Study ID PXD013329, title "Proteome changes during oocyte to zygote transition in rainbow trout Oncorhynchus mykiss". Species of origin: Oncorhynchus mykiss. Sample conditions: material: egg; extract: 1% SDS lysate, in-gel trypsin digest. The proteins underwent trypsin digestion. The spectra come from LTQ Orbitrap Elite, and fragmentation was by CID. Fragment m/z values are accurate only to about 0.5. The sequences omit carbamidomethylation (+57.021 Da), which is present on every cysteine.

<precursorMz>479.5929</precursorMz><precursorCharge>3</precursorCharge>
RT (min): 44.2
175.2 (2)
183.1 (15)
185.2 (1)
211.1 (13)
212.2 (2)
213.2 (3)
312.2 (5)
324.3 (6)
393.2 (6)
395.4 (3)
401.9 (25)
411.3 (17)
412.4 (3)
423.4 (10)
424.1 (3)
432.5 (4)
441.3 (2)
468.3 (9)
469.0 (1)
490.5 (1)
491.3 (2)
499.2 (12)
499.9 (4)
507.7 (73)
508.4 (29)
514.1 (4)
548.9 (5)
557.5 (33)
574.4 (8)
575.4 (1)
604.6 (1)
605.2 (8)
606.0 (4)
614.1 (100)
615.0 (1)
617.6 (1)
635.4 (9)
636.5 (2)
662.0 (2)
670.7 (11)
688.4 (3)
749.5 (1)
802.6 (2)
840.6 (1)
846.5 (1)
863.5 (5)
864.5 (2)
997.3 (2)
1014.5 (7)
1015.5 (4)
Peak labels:
183.1: a2
211.1: b2
312.2: y2
324.3: b3
395.4: a4
401.9: y6 2+
411.3: y3
412.4: y3 isotope
423.4: b4 or b8-H2O 2+
432.5: b8 2+
499.2: y8-NH3 2+ or y8-H2O 2+
507.7: y8 2+
514.1: b9 2+
557.5: y9 2+
574.4: y4
575.4: y4 isotope
614.1: y10 2+
635.4: b6
636.5: b6 isotope
670.7: y11 2+
688.4: y5
749.5: b7
863.5: b8
864.5: b8 isotope
1014.5: y8
1015.5: y8 isotope
Peptide call: PIIVPDNNYVHR [confident]
Mods: none
Chemical formula: C65H101N19O18
Share of listed intensity explained: 80%
Cleavages seen: 9 of 11
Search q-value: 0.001
Precursor neutral mass: 1435.757 Da
Stretches of unproven order: P5-D6, H11-R12